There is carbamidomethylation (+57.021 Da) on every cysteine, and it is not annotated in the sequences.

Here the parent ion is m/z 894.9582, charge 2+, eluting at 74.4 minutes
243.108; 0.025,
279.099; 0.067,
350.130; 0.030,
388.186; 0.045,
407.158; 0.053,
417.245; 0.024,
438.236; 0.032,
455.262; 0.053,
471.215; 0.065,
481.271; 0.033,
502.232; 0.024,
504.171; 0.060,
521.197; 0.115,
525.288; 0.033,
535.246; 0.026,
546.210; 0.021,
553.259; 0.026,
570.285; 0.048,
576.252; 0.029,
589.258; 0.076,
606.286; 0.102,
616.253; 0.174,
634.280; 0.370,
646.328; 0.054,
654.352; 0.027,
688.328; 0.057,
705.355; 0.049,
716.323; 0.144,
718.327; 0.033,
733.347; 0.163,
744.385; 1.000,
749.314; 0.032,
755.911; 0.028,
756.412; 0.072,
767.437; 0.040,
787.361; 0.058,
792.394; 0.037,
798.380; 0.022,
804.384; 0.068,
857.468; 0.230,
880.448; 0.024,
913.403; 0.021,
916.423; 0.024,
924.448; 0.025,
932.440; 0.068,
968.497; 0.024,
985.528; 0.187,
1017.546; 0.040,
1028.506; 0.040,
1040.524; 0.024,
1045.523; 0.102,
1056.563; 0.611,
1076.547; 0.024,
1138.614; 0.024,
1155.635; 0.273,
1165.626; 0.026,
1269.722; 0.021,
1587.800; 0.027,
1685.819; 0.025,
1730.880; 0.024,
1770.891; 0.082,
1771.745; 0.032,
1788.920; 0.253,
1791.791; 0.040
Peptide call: DYAGNLVAQIPTEEIR, 0.99
Theoretical neutral mass: 1787.9054 Da | Precursor mass error: -2.0 ppm | Backbone bonds with an ion: 10 of 15 | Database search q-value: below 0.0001 | From protein: LOW QUALITY PROTEIN: apolipoprotein Bb, tandem duplicate 1 (apobb.1, A0A6P6RLQ1) | Order taken from the database: D1-Y2, P11-E13, E14-R16
Peak annotations:
243.108 int(AGN)
279.099 b(2)
350.130 b(3)
407.158 b(4)
417.245 y(3)
504.171 b(5)-NH3
521.197 b(5)
606.286 a(6)
634.280 b(6)
705.355 a(7)
716.323 b(7)-NH3
733.347 b(7)
744.385 y(6)
755.911 y(14)^2
787.361 b(8)-NH3
804.384 b(8)
857.468 y(7)
932.440 b(9)
968.497 y(8)-NH3
985.528 y(8)
1028.506 b(10)-NH3
1045.523 b(10)
1056.563 y(9)
1138.614 y(10)-NH3
1155.635 y(10)

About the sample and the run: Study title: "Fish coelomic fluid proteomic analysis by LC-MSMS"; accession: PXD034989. Digested with trypsin. Measurements were performed with timsTOF Pro as the instrument.